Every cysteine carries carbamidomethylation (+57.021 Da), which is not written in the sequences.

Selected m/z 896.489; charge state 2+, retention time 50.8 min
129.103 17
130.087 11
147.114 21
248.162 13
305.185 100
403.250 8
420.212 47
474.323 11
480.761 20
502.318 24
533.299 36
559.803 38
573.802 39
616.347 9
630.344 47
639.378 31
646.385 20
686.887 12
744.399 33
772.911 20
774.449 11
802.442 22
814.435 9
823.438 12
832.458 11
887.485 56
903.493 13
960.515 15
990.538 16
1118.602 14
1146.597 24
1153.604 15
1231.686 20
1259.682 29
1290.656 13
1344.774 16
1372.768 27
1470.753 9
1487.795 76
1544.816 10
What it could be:
* RVFVHYTGWLLDGTK | 0.99
PTMs: none
Intensity explained: 94%
Cleavages seen: 12 of 14
Organism: Homo sapiens
Observed mass: 1790.963 Da
Order not shown by the fragments: R1-F3
Marked peaks: 147.11 = y1 | 248.16 = y2 | 305.19 = y3 | 420.21 = y4 | 533.30 = y5 | 646.39 = y6 | 832.46 = y7 | 990.54 = y9 | 1153.60 = y10 | 1290.66 = y11 | 403.25 = b3 | 502.32 = b4 | 639.38 = b5 | 802.44 = b6 | 903.49 = b7 | 960.52 = b8 | 480.76 = b8(2+) | 1146.60 = b9 | 573.80 = b9(2+) | 1259.68 = b10 | 630.34 = b10(2+) | 1372.77 = b11 | 686.89 = b11(2+) | 1487.80 = b12 | 744.40 = b12(2+) | 1544.82 = b13 | 772.91 = b13(2+) | 823.44 = b14(2+) | 129.10 = y1-18 | 130.09 = y1-17 | 814.44 = b14-18(2+) | 474.32 = a4 | 774.45 = a6 | 1118.60 = a9 | 1231.69 = a10 | 1344.77 = a11 | 887.49 = precursor-18(2+)

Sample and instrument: Taxonomy: Homo sapiens. Precursor fragmentation: HCD.